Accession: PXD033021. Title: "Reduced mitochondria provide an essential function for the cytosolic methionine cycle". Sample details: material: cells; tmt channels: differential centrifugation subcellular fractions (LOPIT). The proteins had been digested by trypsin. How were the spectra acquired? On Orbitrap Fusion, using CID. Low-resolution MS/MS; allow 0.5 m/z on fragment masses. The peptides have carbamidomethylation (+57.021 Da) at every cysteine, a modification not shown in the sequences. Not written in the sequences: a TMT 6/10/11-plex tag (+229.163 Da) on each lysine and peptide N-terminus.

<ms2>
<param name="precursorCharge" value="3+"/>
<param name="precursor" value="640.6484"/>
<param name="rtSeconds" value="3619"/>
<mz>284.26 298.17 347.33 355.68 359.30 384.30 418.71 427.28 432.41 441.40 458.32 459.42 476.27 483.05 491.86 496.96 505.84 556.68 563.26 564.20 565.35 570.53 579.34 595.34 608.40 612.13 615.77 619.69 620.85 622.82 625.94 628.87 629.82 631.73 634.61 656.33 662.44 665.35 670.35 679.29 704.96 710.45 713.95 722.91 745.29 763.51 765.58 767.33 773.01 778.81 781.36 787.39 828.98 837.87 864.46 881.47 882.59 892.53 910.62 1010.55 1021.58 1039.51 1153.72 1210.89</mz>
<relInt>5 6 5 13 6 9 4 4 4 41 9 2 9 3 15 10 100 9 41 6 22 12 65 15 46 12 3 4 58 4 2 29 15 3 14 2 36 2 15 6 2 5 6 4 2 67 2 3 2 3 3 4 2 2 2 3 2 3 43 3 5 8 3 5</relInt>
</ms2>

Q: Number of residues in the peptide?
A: The peptide has 15 residues.

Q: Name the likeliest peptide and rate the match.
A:
1. EVHDGNEFTVSETAR: very strong

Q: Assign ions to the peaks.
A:
347.33,y3
476.27,y4
563.26,y5
662.44,y6
763.51,y7
910.62,y8
1039.51,y9
1153.72,y10
781.36,y14 2+
359.30,b1
458.32,b2
595.34,b3
298.17,b3 2+
710.45,b4
355.68,b4 2+
767.33,b5
384.30,b5 2+
881.47,b6
441.40,b6 2+
1010.55,b7
505.84,b7 2+
579.34,b8 2+
679.29,b10 2+
787.39,b12 2+
496.96,b7-H2O 2+
570.53,b8-H2O 2+
620.85,b9-H2O 2+
670.35,b10-H2O 2+
713.95,b11-H2O 2+
828.98,b13-H2O 2+
634.61,prec-H2O 3+
459.42,b2 isotope
564.20,y5 isotope
882.59,b6 isotope

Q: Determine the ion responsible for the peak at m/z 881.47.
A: That's b6 at m/z 881.47, in other words the first 6 residues (EVHDGN), charge 1+.

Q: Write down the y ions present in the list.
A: y3, y4, y5, y6, y7, y8, y9, y10 and y14.

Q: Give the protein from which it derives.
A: OV-16 antigen (PAPYR_2988, A0ABQ8UNK3), residues 176 to 190.

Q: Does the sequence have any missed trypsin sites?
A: Missed cleavages: none.